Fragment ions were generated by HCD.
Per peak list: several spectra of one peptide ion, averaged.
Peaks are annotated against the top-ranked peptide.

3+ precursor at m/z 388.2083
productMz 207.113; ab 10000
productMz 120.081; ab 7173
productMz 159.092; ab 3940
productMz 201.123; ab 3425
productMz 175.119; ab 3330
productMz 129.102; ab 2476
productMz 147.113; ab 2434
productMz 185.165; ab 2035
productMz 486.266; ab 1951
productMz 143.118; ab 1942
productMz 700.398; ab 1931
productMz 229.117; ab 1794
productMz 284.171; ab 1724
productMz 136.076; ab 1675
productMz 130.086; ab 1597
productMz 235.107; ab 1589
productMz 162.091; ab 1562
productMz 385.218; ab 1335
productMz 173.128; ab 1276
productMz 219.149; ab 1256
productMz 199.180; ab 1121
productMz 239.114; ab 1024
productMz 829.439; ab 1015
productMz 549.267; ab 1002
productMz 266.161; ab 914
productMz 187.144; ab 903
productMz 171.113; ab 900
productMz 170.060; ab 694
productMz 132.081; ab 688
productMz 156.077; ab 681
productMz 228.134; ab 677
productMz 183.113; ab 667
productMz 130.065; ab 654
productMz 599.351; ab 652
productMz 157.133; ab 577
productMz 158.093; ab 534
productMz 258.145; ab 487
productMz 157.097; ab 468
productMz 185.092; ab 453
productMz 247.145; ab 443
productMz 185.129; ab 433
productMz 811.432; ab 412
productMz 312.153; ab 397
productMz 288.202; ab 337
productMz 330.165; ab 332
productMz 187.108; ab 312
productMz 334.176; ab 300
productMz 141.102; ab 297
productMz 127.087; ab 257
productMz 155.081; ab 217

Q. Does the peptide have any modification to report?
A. None to report.

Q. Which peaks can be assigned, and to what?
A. y1 at 147.113; y2 at 284.171; y3 at 385.218; y4 at 486.266; y5 at 599.351; y6 at 700.398; y7 at 829.439; b2 at 235.107; b3 at 334.176; y1-H2O at 129.102; y1-NH3 at 130.086; y2-H2O at 266.161; y7-H2O at 811.432; a2 at 207.113; VE-CO internal at 201.123; FV-CO internal at 219.149; VE internal at 229.117; TH internal at 239.114; FV internal at 247.145; VET-H2O internal at 312.153; VET internal at 330.165; immonium F at 120.081

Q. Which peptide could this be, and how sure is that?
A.
1) SFVETLTTHK [confident]

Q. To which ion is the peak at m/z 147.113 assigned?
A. What appears at m/z 147.113 is y1, namely the last residue (K), charge 1+.

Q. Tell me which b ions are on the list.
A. b2 and b3.

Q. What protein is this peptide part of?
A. Probable cyclic di-GMP phosphodiesterase PdeC (pdeC, P32701), residues 447 to 456.